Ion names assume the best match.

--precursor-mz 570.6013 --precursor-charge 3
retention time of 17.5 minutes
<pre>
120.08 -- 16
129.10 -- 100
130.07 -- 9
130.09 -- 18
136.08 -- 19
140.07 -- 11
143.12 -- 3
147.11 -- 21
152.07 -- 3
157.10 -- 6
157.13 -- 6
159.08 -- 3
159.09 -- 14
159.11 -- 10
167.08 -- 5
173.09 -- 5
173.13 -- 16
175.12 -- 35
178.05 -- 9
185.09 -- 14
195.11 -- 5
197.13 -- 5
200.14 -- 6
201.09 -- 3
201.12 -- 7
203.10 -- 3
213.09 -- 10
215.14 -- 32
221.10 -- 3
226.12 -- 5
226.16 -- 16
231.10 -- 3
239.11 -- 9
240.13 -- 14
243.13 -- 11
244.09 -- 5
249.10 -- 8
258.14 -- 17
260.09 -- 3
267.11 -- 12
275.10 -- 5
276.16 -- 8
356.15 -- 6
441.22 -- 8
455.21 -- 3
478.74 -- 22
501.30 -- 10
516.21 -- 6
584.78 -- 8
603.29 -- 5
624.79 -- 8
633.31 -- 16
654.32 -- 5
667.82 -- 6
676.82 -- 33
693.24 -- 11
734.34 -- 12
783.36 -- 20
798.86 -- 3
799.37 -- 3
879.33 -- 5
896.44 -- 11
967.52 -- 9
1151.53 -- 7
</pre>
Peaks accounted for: 175.12 = y(1) +R, 441.22 = y(3) +HE, 478.74 = y(7) 2+, 584.78 = y(9) 2+ +PD, 633.31 = y(10) 2+ +P, 676.82 = y(11) 2+ +S, 734.34 = y(12) 2+ +D, 798.86 = y(13) 2+ +E, 243.13 = b(2) +IE, 1151.53 = y(9)-NH3, 624.79 = y(10)-NH3 2+, 667.82 = y(11)-H2O 2+, 215.14 = a(2)
Plausible peptides:
1. IEDSPPDMVREHER, probability 0.99
Modifications: none | Chemical formula: C70H112N22O26S | Calculated mass: 1708.7839 Da | Precursor error: -1.1 ppm | Share of listed intensity explained: 27% | Bond coverage: 8 of 13 | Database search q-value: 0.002 | Measured neutral mass: 1708.782 Da | Peptide ends: one end was not made by the enzyme | Order taken from the database: P6-D7, M8-E11, H12-E13

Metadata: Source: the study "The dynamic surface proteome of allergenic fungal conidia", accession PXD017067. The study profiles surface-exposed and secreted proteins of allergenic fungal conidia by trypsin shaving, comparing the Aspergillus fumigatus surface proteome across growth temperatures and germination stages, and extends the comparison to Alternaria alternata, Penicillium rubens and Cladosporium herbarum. Experimental condition: organism: Alternaria alternata; material: resting conidia. The digestion used trypsin. The experiment used Q Exactive as its mass spectrometer.